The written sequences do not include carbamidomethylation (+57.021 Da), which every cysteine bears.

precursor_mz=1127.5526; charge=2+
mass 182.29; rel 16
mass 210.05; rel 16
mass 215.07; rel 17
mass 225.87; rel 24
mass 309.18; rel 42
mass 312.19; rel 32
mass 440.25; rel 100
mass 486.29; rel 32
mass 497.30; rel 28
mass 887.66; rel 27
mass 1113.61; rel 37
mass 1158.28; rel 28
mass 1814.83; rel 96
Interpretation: TPLQPENCSNPGAITTSPEIK - weak
Observed mass: 2253.091 Da
Peaks accounted for:
b4: 440.25
y17: 1814.83
y11: 1113.61
b3: 312.19
y4: 486.29

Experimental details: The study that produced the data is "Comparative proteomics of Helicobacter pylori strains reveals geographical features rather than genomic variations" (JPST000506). Recorded for this sample: organism: Helicobacter pylori. Proteolysis was carried out with trypsin.